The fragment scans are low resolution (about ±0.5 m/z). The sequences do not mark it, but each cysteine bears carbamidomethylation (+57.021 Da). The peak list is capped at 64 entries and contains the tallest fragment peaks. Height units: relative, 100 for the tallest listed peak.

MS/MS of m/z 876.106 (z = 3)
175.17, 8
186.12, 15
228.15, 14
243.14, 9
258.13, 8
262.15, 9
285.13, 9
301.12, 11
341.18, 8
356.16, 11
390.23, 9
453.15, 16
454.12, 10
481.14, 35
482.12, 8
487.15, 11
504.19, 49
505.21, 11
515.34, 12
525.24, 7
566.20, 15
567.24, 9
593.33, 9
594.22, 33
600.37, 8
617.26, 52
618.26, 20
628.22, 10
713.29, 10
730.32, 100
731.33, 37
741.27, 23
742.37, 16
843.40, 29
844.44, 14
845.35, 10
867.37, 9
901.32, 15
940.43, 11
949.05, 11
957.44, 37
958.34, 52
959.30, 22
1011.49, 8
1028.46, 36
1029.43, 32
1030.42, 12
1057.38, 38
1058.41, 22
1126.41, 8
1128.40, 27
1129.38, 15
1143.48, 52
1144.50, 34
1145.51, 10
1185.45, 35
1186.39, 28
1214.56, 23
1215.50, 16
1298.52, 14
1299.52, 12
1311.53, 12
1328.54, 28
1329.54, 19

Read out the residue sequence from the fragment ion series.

The precursor is at m/z 876.106, its charge is 3+, and its neutral mass is 2625.296 Da.

Beginning at water plus a proton (19.018), read the y ions from the C-terminus:
y1 175.17: +156.15 = R
y2 262.15: +86.98 = S
y3 390.23: +128.08 = K/Q
y4 504.19: +113.96 = N
y5 617.26: +113.07 = L/I
y6 730.32: +113.06 = L/I
y7 843.40: +113.08 = L/I
y8 957.44: +114.04 = N
y9 1028.46: +71.02 = A
y10 1143.48: +115.02 = D
y11 1214.56: +71.08 = A
y12 1328.54: +113.98 = N
MH+ - last y ion: 1297.76 = residues left unassigned

Here is the b series, read from the N-terminus and starting from a proton (1.007):
b? 481.14: +480.13 = residues left unassigned
b? 594.22: +113.08 = L/I
b? 741.27: +147.05 = F
b? 901.32: +160.05 = C(+57.02)
b? 958.34: +57.02 = G
b? 1057.38: +99.04 = V
b? 1128.40: +71.02 = A
b? 1185.45: +57.05 = G
b? 1298.52: +113.07 = L/I

What the steps support is [480.13 Da]LFCGVAGLNADANLLLN(K/Q)SR; they leave the rest open. Any L could be I.

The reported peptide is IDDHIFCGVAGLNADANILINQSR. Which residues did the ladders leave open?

IDDH weighs 480.197, for the gap of 480.13.
Peptide mass: 2625.297 Da (calculated).

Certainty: 99%
Identified fragments: 175.17 -> y1 | 262.15 -> y2 | 390.23 -> y3 | 453.15 -> a4 | 481.14 -> b4 | 482.12 -> b4+i | 487.15 -> y4-17 | 504.19 -> y4 | 505.21 -> y4+i | 566.20 -> a5 | 593.33 -> b11(2+) | 594.22 -> b5 | 600.37 -> y5-17 | 617.26 -> y5 | 618.26 -> y5+i | 713.29 -> y6-17 or a6 | 730.32 -> y6 | 731.33 -> y6+i | 741.27 -> b6 | 843.40 -> y7 | 844.44 -> y7+i | 901.32 -> b7 | 949.05 -> b18(2+) | 957.44 -> y8 | 958.34 -> b8 | 959.30 -> b8+i | 1011.49 -> y9-17 | 1028.46 -> y9 | 1057.38 -> b9 | 1058.41 -> b9+i | 1126.41 -> y10-17 | 1128.40 -> b10 | 1129.38 -> b10+i | 1143.48 -> y10 | 1144.50 -> y10+i | 1185.45 -> b11 | 1186.39 -> b11+i | 1214.56 -> y11 | 1215.50 -> y11+i | 1298.52 -> b12 | 1299.52 -> b12+i | 1328.54 -> y12 | 1329.54 -> y12+i